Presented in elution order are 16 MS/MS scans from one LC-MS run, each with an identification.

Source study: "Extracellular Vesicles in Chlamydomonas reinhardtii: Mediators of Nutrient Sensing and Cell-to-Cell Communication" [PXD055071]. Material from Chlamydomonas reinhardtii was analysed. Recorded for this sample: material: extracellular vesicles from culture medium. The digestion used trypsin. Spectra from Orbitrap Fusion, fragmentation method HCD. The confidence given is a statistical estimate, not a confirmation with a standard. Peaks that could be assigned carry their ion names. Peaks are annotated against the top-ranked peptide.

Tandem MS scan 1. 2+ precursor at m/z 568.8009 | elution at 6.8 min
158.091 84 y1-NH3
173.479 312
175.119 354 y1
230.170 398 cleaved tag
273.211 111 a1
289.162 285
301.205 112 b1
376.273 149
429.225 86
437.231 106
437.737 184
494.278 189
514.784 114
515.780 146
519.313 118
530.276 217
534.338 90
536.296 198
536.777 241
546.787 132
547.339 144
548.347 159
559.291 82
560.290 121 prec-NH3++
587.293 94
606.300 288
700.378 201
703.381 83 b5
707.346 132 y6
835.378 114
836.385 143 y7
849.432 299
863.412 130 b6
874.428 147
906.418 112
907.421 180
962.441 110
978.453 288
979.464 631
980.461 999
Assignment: [TMT6plex]-AEATTC[Carbamidomethyl]VR, probability 0.98
Calculated monoisotopic mass: 1135.5858 Da | Cleavages seen: 5 of 7 | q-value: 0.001

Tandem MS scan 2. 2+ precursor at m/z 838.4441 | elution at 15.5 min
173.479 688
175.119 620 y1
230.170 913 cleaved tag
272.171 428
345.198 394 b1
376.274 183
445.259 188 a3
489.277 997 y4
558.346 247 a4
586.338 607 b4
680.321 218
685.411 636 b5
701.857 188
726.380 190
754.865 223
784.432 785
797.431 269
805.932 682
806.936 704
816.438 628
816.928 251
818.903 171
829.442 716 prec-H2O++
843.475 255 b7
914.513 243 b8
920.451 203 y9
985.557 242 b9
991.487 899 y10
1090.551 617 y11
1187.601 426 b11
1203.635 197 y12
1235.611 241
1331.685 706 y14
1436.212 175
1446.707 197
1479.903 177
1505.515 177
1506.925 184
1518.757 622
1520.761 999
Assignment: [TMT6plex]-DGALVASAASDNTVR, probability 0.99
Calculated monoisotopic mass: 1674.8740 Da | Cleavages seen: 10 of 14 | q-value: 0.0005

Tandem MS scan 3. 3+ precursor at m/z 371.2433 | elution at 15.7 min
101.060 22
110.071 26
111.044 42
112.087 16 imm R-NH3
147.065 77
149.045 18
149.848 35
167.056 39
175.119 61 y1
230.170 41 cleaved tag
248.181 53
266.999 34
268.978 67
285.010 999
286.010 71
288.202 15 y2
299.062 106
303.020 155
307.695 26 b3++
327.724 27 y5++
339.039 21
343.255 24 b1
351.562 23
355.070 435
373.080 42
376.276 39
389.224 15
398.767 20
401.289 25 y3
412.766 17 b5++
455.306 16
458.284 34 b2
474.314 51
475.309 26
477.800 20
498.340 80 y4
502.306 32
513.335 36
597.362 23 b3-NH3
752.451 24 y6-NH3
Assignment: [TMT6plex]-LDRPLLR, probability 0.90
Calculated monoisotopic mass: 1110.7076 Da | Cleavages seen: 6 of 6 | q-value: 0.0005

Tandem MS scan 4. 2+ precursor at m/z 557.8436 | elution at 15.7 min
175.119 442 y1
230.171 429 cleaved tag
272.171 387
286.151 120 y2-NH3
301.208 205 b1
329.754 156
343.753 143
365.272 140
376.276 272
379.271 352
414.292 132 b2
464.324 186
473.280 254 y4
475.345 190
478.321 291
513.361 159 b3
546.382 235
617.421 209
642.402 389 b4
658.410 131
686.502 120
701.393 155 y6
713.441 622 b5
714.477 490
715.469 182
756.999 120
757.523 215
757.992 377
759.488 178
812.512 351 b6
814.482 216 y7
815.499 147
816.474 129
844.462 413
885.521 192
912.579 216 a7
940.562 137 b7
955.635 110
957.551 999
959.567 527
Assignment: [TMT6plex]-ALVEAVQR, probability 0.99
Calculated monoisotopic mass: 1113.6709 Da | Cleavages seen: 7 of 7 | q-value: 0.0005

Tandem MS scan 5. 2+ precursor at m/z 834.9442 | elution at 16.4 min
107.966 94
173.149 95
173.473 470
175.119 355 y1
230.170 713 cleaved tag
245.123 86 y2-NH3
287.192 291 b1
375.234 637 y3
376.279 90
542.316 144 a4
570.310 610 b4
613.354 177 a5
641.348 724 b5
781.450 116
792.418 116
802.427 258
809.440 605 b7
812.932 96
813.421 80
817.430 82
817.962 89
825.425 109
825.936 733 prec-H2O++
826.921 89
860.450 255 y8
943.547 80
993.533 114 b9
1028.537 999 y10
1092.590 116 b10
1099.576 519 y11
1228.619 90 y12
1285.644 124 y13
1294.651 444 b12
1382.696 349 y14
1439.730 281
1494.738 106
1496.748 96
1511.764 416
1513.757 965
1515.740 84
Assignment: [TMT6plex]-GPGEAPAPSVSDLSR, probability 0.99
Calculated monoisotopic mass: 1667.8682 Da | Cleavages seen: 10 of 14 | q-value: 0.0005

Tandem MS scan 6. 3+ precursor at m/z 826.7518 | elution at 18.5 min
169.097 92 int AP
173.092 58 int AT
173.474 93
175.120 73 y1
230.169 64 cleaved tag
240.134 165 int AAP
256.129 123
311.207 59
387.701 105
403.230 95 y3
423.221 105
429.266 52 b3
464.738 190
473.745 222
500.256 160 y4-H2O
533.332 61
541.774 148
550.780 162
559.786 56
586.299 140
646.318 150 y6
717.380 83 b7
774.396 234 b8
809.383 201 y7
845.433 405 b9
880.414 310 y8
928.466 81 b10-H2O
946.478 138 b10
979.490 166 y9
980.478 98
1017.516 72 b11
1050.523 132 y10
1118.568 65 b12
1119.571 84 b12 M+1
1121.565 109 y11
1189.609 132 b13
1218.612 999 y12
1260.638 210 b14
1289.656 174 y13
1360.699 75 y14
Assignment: [TMT6plex]-AGASSGGGATATAAPAAVAYGADVER, probability 0.99
Calculated monoisotopic mass: 2477.2349 Da | Cleavages seen: 17 of 25 | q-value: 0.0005

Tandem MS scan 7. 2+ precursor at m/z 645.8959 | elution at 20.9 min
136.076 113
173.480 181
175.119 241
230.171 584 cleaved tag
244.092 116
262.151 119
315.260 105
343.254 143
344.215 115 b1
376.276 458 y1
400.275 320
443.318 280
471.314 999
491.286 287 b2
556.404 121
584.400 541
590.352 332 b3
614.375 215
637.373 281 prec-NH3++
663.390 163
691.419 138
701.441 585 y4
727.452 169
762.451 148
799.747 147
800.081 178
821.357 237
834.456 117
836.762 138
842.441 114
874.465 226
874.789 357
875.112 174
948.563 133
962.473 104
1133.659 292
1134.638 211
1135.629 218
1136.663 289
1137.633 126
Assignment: [TMT6plex]-NFVPVEK[TMT6plex], probability 0.90
Calculated monoisotopic mass: 1289.7749 Da | Cleavages seen: 4 of 6 | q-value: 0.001

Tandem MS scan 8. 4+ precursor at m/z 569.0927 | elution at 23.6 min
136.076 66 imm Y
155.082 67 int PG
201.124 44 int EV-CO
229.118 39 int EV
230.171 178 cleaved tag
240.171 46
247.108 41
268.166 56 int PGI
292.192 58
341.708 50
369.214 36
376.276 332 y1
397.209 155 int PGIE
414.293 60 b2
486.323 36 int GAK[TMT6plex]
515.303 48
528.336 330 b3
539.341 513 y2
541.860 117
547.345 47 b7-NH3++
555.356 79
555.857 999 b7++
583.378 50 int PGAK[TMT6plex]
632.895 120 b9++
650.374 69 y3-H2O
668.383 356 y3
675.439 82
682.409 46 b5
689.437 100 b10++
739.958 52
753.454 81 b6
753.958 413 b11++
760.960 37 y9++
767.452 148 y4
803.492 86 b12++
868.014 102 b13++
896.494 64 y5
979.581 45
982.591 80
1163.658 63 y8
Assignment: [TMT6plex]-LANPGAK[TMT6plex]PGIEVEYK[TMT6plex], probability 0.99
Calculated monoisotopic mass: 2272.3400 Da | Cleavages seen: 11 of 14 | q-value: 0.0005

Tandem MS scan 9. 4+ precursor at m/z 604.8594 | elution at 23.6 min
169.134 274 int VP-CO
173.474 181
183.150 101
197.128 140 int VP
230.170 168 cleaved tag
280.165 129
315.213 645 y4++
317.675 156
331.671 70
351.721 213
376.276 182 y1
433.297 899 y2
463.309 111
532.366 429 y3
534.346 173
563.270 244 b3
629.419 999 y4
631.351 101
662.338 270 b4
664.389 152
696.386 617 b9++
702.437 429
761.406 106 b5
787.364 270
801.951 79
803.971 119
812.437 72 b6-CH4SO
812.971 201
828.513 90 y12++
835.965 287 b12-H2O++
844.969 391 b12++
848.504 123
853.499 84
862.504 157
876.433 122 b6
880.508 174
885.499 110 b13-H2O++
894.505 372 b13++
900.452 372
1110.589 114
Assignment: [TMT6plex]-GM[Oxidation]EVVDTGK[TMT6plex]PLSVPVGK[TMT6plex], probability 0.99
Calculated monoisotopic mass: 2415.4016 Da | Cleavages seen: 10 of 16 | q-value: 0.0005

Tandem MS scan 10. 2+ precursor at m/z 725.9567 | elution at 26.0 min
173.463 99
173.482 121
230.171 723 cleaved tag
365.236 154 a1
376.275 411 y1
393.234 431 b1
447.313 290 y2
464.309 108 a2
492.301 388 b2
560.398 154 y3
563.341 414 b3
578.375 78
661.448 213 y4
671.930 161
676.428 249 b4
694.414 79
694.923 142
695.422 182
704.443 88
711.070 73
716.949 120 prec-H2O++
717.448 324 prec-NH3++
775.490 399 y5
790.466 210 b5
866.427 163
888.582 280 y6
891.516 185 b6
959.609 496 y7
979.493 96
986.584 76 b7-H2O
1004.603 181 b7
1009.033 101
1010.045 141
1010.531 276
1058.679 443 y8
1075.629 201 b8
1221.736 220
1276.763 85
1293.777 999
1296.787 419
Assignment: [TMT6plex]-YVALNTLAK[TMT6plex], probability 0.99
Calculated monoisotopic mass: 1449.8961 Da | Cleavages seen: 8 of 8 | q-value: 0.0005

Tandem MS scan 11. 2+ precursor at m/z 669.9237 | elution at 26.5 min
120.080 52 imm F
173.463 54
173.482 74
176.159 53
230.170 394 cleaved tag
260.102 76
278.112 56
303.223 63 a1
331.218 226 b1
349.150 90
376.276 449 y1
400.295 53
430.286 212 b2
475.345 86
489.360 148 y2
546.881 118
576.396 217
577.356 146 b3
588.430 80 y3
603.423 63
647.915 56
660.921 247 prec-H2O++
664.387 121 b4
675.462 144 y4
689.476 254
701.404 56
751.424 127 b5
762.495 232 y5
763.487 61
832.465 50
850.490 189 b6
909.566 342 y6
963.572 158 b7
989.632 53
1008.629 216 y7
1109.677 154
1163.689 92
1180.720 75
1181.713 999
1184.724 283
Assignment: [TMT6plex]-TVFSSVIK[TMT6plex], probability 0.99
Calculated monoisotopic mass: 1337.8324 Da | Cleavages seen: 7 of 7 | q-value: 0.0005

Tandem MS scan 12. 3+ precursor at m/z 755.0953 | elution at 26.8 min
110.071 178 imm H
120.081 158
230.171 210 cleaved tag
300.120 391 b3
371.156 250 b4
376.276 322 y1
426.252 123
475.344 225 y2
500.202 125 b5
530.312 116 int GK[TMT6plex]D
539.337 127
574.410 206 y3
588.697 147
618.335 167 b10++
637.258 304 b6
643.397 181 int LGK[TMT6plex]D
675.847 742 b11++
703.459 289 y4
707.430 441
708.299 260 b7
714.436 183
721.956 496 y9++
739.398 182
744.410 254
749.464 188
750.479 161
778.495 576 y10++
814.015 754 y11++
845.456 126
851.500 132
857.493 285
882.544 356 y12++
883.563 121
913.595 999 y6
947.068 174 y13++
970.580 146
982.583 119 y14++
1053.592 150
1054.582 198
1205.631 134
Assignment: [Acetyl]-ADAAEHALGK[TMT6plex]DPIEVVK[TMT6plex], probability 0.99
Calculated monoisotopic mass: 2262.2625 Da | Cleavages seen: 12 of 16 | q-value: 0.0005

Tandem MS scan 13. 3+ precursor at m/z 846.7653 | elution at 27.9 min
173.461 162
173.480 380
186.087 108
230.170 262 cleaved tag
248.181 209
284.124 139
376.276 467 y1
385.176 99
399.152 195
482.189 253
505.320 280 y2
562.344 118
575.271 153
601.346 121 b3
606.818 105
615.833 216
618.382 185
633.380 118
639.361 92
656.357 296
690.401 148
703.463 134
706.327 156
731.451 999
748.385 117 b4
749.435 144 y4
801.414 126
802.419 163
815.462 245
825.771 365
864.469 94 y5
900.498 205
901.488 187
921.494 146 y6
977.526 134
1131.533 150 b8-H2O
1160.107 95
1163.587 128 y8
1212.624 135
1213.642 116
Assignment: [TMT6plex]-EELM[Oxidation]QGDTILNQGDMLEK[TMT6plex], probability 0.90
Calculated monoisotopic mass: 2537.2759 Da | Cleavages seen: 8 of 17 | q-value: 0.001

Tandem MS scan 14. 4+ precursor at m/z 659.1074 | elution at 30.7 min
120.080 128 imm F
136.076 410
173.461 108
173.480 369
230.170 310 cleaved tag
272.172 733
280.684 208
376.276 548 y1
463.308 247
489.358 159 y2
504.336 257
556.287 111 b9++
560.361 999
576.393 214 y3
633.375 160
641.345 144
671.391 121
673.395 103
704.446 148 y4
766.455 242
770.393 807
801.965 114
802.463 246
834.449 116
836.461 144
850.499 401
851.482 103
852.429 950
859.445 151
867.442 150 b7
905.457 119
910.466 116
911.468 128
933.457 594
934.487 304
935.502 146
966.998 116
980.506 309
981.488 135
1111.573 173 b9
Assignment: [TMT6plex]-HSAGDLGPFPFSEATSVQSLK[TMT6plex], probability 0.90
Calculated monoisotopic mass: 2632.3903 Da | Cleavages seen: 6 of 20 | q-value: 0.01

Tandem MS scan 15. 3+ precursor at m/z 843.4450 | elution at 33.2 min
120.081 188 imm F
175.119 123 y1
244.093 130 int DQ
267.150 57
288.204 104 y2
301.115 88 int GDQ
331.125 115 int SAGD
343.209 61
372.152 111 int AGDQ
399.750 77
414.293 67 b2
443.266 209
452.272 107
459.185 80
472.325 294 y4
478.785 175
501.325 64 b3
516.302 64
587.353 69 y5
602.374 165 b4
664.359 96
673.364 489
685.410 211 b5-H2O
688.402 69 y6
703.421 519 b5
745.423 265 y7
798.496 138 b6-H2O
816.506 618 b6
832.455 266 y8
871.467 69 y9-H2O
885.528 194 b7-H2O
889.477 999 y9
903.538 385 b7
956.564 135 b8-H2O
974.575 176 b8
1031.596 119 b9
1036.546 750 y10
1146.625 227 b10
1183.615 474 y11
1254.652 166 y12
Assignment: [TMT6plex]-LASTTLSAGDQAFFGSGTDAILR, probability 0.99
Calculated monoisotopic mass: 2527.3121 Da | Cleavages seen: 20 of 22 | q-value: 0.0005

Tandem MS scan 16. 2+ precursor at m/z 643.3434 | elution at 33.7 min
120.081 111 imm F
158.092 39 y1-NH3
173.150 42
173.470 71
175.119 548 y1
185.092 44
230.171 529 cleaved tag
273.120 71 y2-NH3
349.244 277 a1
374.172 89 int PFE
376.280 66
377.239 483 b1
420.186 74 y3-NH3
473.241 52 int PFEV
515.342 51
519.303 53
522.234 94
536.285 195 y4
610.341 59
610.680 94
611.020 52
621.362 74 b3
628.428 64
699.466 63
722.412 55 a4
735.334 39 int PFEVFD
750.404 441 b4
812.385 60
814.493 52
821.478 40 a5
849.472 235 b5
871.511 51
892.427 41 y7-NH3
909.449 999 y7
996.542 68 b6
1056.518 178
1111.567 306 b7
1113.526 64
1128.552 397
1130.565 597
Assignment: [TMT6plex]-FPFEVFDR, probability 0.99
Calculated monoisotopic mass: 1284.6706 Da | Cleavages seen: 6 of 7 | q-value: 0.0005